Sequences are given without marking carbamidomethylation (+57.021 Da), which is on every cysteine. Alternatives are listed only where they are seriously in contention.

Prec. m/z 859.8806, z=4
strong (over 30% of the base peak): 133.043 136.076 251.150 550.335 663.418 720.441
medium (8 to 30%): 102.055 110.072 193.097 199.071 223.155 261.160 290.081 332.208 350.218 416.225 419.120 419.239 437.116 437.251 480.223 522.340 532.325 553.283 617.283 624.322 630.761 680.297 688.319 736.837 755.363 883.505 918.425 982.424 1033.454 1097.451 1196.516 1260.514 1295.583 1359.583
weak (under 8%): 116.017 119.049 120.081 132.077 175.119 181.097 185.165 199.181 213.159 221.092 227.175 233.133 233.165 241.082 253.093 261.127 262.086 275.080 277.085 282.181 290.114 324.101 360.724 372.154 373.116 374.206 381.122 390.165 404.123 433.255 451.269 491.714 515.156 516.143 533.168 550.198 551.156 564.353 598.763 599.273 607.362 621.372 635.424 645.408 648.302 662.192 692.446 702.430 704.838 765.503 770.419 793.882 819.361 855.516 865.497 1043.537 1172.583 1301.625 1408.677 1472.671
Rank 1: HLVSLIGYCEENCEM[Oxidation]ILVYDYMAHGTM[Oxidation]R (confidence 99%)
Modified residues: oxidation on M15 and oxidation on M27; Precursor error: -3.9 ppm; Bond coverage: 20 of 27; Observed mass: 3435.493 Da; Order taken from the database: H1-L2, N12-I16, G25-M27
Interpreted peaks: imm(E) 102.055 | imm(H) 110.072 | imm(C(cam)) 133.043 | imm(Y) 136.076 | y1 175.119 | int(LV-CO) 185.165 | int(GY-CO) 193.097 | int(LI-CO) 199.181 | int(LV) 213.159 | int(GY) 221.092 | a2 223.155 | int(LI) 227.175 | int(M[Oxidation]I-CO) 233.133 | b2 251.150 | int(M[Oxidation]I) 261.127 | int(CE-CO) 262.086 | int(NC) 275.080 | int(EM[Oxidation]) 277.085 | int(CE) 290.081 | int(YC) 324.101 | b3 350.218 | b7++ 360.724 | int(GYC) 381.122 | int(ENC) 404.123 | y4-CH4SO 416.225 | int(CEE) 419.120 | b4-H2O 419.239 | b8-H2O++ 433.255 | int(CEM[Oxidation]) 437.116 | b4 437.251 | y4 480.223 | y8++ 491.714 | a5 522.340 | b5-H2O 532.325 | int(CEEN) 533.168 | int(CEM[Oxidation]I) 550.198 | b5 550.335 | int(NCEM[Oxidation]) 551.156 | y5-CH4SO 553.283 | y10-CH4SO++ 598.763 | y5-H2O 599.273 | y5 617.283 | y6-CH4SO 624.322 | y10++ 630.761 | a6 635.424 | b6-H2O 645.408 | b6 663.418 | y11++ 680.297 | y6 688.319 | a7 692.446 | b7-H2O 702.430 | y12-CH4SO++ 704.838 | b7 720.441 | y12++ 736.837 | y7-CH4SO 755.363 | y7 819.361 | b8-H2O 865.497 | b8 883.505 | y8-CH4SO 918.425 | y8 982.424 | y9-CH4SO 1033.454 | b9 1043.537 | y9 1097.451 | b10 1172.583 | y10-CH4SO 1196.516 | y10 1260.514 | y11-CH4SO 1295.583 | b11 1301.625 | y11 1359.583 | y12-CH4SO 1408.677 | y12 1472.671

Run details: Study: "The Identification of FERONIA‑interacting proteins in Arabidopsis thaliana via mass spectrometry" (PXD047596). The sample was prepared from Arabidopsis thaliana. Proteolysis: trypsin. The fragmentation method was HCD, and the measurements were made on Q Exactive HF-X.